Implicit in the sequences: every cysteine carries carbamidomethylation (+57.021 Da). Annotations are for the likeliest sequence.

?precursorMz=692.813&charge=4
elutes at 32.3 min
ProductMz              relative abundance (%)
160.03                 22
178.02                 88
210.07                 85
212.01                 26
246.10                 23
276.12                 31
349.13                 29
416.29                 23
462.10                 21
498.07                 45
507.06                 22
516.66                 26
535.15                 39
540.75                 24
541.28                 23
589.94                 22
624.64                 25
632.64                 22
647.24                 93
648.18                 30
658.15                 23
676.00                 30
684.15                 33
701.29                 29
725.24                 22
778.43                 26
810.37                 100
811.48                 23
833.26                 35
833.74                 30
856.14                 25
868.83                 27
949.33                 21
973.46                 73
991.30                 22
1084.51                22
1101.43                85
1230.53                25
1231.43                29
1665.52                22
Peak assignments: {"416.29": "y(4)+", "516.66": "b(9)++", "647.24": "y(7)+", "648.18": "y(7)+ iso1", "658.15": "b(12)++", "684.15": "y(12)++", "701.29": "b(13)++", "725.24": "b(7)+", "810.37": "y(8)+", "811.48": "y(8)+ iso1", "833.26": "y(15)++", "868.83": "y(16)++", "949.33": "y(17)++", "973.46": "y(9)+", "1084.51": "y(10)-NH3+", "1101.43": "y(10)+", "1230.53": "y(11)+"}
Proposed sequence: GSFKPAHM(ox)CAPNSHEQYYGSSGALR [98%]
Modifications: oxidation on M8; Molecular formula: C118H174N36O38S2; Theoretical neutral mass: 2767.2231 Da; Backbone bonds with an ion: 12 of 24; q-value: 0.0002; Neutral mass: 2767.223 Da; Order taken from the database: G1-H7, P11-N12, G19-S21, G22-R25

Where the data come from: Proteins were digested with trypsin. Fragmentation was done with HCD. Fragment m/z values are accurate only to about 0.5.